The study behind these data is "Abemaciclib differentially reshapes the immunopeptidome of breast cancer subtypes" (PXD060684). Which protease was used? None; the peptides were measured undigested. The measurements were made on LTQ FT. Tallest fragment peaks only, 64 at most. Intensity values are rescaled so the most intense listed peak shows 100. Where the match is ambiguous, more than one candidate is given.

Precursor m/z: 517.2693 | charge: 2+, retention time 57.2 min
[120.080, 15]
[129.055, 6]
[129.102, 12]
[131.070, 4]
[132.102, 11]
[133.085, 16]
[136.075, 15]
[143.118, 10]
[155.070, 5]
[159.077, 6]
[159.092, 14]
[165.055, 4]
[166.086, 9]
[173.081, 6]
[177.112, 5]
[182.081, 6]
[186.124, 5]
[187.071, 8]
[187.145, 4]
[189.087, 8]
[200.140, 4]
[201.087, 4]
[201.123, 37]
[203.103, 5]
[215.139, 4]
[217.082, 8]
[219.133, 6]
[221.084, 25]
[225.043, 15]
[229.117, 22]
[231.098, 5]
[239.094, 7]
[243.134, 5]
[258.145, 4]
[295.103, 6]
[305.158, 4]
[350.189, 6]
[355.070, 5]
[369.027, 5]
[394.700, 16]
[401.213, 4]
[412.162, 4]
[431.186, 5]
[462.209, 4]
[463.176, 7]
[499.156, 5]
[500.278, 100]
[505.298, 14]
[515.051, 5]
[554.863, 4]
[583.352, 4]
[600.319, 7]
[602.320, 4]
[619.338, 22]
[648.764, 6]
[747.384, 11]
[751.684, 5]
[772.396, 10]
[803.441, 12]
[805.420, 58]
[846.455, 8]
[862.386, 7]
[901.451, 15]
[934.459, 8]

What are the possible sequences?
VEWNGKTSL, high

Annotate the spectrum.
* 132.10 = y1
* 159.09 = immonium W
* 201.12 = a2
* 219.13 = y2
* 229.12 = b2
* 394.70 = y7-NH3^2+
* 401.21 = internal-NGKT
* 505.30 = y5
* 602.32 = y6-NH3
* 619.34 = y6
* 805.42 = y7
* 934.46 = y8

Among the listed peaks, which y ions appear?
y1, y2, y5, y6, y7 and y8.